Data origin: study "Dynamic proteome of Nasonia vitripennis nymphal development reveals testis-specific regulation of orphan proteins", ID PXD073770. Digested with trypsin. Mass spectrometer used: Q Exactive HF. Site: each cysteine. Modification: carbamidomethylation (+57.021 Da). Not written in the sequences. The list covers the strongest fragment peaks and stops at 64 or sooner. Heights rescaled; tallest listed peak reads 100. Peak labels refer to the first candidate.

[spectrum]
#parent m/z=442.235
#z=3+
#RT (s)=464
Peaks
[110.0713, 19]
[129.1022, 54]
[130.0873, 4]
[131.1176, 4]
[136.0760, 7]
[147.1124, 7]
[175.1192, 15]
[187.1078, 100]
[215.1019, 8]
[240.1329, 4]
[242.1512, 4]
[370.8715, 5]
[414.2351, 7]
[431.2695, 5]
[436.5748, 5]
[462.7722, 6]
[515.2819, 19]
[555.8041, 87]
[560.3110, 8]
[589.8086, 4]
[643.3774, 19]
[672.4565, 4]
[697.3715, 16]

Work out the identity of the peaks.
110.07 -> imm H, 175.12 -> y1, 187.11 -> a2, 215.10 -> b2, 370.87 -> y10(3+), 414.24 -> internal-VGEK, 431.27 -> y4, 462.77 -> y8(2+), 555.80 -> y10(2+), 560.31 -> y5, 697.37 -> y6

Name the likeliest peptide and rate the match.
DVGEKVHEGAKR (confidence 99%)